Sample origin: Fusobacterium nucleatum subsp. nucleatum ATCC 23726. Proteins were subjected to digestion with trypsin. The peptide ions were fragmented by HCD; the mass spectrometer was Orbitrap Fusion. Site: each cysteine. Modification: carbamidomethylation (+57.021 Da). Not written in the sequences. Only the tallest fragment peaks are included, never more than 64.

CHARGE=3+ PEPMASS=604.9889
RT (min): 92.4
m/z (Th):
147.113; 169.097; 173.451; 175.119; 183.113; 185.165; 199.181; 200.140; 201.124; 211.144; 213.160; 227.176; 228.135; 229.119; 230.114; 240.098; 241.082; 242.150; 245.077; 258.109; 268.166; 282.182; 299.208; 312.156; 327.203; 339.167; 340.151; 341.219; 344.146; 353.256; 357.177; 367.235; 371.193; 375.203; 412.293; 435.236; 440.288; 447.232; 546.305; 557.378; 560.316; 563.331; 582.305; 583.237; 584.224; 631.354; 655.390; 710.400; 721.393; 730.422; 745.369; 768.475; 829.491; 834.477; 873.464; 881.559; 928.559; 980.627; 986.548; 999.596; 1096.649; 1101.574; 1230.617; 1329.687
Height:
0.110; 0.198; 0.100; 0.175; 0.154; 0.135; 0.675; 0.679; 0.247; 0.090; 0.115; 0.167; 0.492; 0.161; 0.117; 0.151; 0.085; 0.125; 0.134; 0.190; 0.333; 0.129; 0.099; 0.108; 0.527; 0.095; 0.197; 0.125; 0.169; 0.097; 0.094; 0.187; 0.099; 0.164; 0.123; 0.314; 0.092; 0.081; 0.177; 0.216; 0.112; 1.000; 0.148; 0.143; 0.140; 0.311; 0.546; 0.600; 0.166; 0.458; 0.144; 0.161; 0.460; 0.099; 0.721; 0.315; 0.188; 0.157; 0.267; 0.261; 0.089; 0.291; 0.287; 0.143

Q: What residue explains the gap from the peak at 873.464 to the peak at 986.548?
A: Taking the difference yields 113.084, in agreement with leucine or isoleucine (L/I), residue mass 113.084.

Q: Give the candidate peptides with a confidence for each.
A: {"ILQEVEDIYFPYRK": "confident, 99%"}

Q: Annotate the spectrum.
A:
y1	147.11
y4	563.33
y5	710.40
y6	873.46
y7	986.55
y8	1101.57
y9	1230.62
y10	1329.69
b2	227.18
y4-NH3	546.31
a2	199.18
internal-QEV-H2O	339.17
internal-VED	344.15
internal-QEV	357.18
internal-LQE	371.19

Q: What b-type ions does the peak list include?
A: b2.

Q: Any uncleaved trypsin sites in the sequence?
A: Count: 1. Location: after R13.

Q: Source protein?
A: Tex-like protein N-terminal domain protein (HMPREF0397_1448, D5RE13), residues 94 to 107.

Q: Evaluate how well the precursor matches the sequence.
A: Theory gives m/z 604.9892; the error is then -0.5 ppm.